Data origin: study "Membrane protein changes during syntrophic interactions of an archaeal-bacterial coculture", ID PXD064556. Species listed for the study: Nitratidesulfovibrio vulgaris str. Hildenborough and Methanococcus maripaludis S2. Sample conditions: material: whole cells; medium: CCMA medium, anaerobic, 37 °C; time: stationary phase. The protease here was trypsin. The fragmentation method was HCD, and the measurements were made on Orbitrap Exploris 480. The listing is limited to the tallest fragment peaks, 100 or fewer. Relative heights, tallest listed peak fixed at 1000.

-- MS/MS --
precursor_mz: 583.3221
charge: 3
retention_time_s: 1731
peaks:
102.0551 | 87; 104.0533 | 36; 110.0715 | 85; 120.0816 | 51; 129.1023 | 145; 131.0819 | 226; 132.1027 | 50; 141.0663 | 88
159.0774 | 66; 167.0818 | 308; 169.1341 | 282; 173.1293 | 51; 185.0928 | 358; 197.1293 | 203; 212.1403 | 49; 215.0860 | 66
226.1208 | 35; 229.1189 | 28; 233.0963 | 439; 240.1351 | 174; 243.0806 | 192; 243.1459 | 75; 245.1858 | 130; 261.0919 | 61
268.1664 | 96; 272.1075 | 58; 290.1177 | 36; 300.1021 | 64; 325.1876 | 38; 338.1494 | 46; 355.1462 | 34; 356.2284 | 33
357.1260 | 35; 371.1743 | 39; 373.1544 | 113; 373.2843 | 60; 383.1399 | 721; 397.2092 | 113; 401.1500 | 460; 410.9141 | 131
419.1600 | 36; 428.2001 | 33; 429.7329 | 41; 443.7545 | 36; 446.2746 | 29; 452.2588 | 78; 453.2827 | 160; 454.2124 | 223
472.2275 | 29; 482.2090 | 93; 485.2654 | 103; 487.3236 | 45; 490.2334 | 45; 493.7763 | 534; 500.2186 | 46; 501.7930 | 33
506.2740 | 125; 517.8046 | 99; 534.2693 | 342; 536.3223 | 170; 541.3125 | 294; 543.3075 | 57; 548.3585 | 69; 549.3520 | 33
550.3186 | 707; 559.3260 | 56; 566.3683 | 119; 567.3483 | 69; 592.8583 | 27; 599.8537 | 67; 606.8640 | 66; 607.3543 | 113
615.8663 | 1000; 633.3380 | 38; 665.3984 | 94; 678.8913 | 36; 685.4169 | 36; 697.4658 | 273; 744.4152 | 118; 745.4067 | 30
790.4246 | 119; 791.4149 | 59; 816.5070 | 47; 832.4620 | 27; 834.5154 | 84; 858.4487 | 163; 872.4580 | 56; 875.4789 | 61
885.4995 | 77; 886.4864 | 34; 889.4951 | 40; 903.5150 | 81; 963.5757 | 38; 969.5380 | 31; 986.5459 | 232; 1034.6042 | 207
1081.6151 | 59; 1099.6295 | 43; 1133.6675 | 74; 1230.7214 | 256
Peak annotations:
* 102.0551 = a1
* 104.0533 = immonium M
* 110.0715 = immonium H
* 132.1027 = y1
* 233.0963 = a2
* 243.0806 = b2-H2O
* 245.1858 = y2
* 261.0919 = b2
* 268.1664 = int. PVA
* 290.1177 = a3
* 300.1021 = b3-H2O
* 325.1876 = int. PLN
* 338.1494 = int. AEH
* 356.2284 = int. LNK
* 373.2843 = y3
* 397.2092 = int. PVAE
* 401.1500 = b4-H2O
* 419.1600 = b4
* 453.2827 = int. PLNK
* 487.3236 = y4
* 500.2186 = b5-H2O
* 517.8046 = y9++
* 534.2693 = int. PVAEH
* 566.3683 = int. PLNKL
* 567.3483 = y10++
* 606.8640 = y11-H2O++
* 607.3543 = y11-NH3++
* 615.8663 = y11++
* 665.3984 = y12++
* 697.4658 = y6
* 834.5154 = y7
* 963.5757 = y8
* 1034.6042 = y9
* 1133.6675 = y10
* 1230.7214 = y11
Candidate: EMGTVPVAEHPLNKLI
Probability: 0.99
PTMs: none
Molecular formula: C78H130N20O23S
Theoretical neutral mass: 1746.9338 Da
Explained intensity: 40%
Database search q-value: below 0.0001
Taxon: Methanococcus maripaludis
Order not shown by the fragments: E1-M2, G3-T4, P11-L12